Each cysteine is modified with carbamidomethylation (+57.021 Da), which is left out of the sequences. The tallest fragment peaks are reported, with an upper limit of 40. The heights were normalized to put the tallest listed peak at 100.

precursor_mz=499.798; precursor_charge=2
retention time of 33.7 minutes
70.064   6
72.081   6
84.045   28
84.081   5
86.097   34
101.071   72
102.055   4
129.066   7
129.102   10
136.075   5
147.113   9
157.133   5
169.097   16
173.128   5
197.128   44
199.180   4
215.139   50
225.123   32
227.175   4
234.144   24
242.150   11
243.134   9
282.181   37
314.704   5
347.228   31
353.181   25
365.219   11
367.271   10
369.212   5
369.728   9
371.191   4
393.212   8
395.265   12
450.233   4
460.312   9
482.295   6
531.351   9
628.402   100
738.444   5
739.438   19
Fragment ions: y1+ +K = 147.113 | y2+ +S = 234.144 | y3+ +I = 347.228 | y4+ +I = 460.312 | y5+ +A = 531.351 | y6+ +P = 628.402 | y6++ = 314.704 | b2+ +EL = 243.134 | b3+ +Q = 371.191 | y1-H2O+ = 129.102 | y7-H2O+ = 738.444 | y7-NH3+ = 739.438 | y7-H2O++ = 369.728 | b2-H2O+ = 225.123 | b3-H2O+ = 353.181 | b4-H2O+ = 450.233 | a1+ = 102.055 | a2+ = 215.139 | internal-PA = 169.097 | internal-II-CO = 199.180 | internal-II = 227.175 | internal-LQ = 242.150 | internal-PAI = 282.181 | internal-PAII = 395.265 | internal-PAIIS = 482.295 | imm(P) = 70.064 | imm(E-H2O) = 84.045 | imm(K-NH3) = 84.081 | imm(L/I) = 86.097 | imm(Q) = 101.071
Putative IDs:
  ELQPAIISK - 99%
Mods: none
Chemical formula: C45H79N11O14
Backbone bonds with an ion: 7 of 8
Protein: ABC transporter domain-containing protein (SMACR_09589, A0A8S8ZD37)
Location: 907-915
Protein's organism: Sordaria macrospora
Stretches of unproven order: E1-L2

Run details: Sample from Sordaria macrospora. Recorded for this sample: strain: R19027 (wild type); genotype: wild type; genome: PRJNA391581; material: mycelium; time: 7 days; medium: BMM liquid medium; method: trypsin digestion, pH 8. The enzyme used for digestion was trypsin.